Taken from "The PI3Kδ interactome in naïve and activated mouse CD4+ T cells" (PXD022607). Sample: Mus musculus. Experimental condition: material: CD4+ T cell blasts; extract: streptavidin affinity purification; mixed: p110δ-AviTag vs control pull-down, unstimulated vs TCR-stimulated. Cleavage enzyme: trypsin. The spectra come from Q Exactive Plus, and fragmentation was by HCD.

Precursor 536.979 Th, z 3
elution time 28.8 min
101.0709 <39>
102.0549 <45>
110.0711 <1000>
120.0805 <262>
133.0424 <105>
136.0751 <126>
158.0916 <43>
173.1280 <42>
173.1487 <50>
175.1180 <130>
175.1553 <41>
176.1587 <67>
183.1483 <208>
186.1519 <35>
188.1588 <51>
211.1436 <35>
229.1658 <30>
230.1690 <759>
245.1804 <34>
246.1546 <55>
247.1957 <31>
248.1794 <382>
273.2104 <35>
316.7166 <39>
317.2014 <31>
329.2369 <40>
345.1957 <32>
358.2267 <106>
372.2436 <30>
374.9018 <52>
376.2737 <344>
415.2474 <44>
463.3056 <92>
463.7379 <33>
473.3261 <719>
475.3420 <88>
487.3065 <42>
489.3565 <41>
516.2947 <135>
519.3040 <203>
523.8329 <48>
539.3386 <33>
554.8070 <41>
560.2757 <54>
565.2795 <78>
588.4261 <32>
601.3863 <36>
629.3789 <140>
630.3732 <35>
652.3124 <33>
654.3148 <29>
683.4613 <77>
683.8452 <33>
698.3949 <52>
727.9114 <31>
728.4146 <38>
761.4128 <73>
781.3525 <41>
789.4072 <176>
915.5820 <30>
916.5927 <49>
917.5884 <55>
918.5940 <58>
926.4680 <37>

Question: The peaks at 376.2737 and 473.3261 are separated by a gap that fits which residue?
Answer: Subtraction gives 97.0524, which matches the residue mass of proline (P) (97.0528).

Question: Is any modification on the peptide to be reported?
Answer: Yes. The peptide carries the following: a TMT 6/10/11-plex tag on the N-terminus, carbamidomethylation on C5 and a TMT 6/10/11-plex tag on K10.

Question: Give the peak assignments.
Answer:
| m/z | ion |
|---|---|
| 376.2737 | y1 |
| 473.3261 | y2 |
| 683.4613 | y4 |
| 358.2267 | b1 |
| 415.2474 | b2 |
| 516.2947 | b3 |
| 629.3789 | b4 |
| 789.4072 | b5 |
| 926.4680 | b6 |
| 463.7379 | b6^2 |
| 601.3863 | a4 |
| 761.4128 | a5 |
| 183.1483 | internal PI-CO |
| 211.1436 | internal PI |
| 101.0709 | imm. Q |
| 110.0711 | imm. H |
| 133.0424 | imm. C(cam) |
| 230.1690 | tag ion |

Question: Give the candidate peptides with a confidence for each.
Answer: [TMT6plex]-QGTLC[Carbamidomethyl]HPIPK[TMT6plex] (confidence 99%)

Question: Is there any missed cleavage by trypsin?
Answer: None.

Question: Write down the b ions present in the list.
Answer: b1, b2, b3, b4, b5 and b6.

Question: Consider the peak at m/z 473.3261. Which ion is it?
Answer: m/z 473.3261 = y2; the last 2 residues (PK), charge 1+.